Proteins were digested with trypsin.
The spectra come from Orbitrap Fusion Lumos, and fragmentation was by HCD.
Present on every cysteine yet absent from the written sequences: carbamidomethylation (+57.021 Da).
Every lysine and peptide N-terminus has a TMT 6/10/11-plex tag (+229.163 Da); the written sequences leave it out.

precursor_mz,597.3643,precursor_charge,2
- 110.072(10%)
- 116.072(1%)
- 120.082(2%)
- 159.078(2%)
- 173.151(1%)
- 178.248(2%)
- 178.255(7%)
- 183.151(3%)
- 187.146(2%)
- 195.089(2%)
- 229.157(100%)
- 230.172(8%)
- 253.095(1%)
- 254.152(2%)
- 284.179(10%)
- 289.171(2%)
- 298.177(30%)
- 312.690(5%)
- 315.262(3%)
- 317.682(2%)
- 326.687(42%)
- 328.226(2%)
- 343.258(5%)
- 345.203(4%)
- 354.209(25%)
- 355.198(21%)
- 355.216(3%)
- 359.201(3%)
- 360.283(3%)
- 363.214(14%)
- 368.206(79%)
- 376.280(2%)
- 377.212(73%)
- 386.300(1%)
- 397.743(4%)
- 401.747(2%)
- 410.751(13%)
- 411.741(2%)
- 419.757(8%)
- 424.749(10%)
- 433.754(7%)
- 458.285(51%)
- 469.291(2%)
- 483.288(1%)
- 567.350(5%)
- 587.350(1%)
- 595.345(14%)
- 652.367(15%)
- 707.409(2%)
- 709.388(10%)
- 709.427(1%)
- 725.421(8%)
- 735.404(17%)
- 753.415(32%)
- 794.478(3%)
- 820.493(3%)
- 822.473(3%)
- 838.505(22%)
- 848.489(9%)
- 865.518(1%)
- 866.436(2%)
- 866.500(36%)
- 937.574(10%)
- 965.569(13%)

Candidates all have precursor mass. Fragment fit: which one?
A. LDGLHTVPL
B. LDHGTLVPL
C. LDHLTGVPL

Choose B, LDHGTLVPL.

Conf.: 99%
Assigned peaks:
229.157	y2
368.206	b5-H2O²⁺
377.212	b5²⁺
458.285	b2
326.687	b4²⁺
866.500	b6
753.415	b5
838.505	a6
735.404	b5-H2O
652.367	b4
595.345	b3
965.569	b7
937.574	a7
424.749	b6-H2O²⁺
110.072	H immonium
848.489	b6-H2O
230.172	whole tag
725.421	a5
433.754	b6²⁺
343.258	b1
567.350	a3
315.262	a1
328.226	y3
195.089	int. HG
317.682	b4-H2O²⁺
159.078	int. GT
253.095	int. DH
483.288	b7²⁺